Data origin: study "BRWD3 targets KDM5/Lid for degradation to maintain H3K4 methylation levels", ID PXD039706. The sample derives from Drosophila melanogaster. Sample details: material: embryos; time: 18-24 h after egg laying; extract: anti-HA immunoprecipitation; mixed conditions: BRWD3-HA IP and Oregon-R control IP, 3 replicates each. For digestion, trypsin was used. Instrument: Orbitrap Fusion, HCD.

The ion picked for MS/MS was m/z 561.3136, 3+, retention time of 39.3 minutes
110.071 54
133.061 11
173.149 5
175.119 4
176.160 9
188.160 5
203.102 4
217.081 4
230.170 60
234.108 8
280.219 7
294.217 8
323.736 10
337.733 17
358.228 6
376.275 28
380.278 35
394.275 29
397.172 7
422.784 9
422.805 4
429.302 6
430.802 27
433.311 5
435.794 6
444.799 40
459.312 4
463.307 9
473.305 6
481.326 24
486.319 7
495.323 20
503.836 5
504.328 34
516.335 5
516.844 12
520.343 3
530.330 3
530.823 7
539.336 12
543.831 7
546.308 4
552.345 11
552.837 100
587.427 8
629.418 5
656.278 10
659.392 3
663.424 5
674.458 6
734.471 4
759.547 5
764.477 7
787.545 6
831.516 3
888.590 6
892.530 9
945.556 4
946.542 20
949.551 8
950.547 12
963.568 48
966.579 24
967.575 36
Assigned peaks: 376.275 y1 +K[+229.1629]; 463.307 y2 +S; 110.071 imm. H; 230.170 cleaved tag
First choice: [+229.1629]-ENQEAHAPLSK[+229.1629]
Probability correct: 45%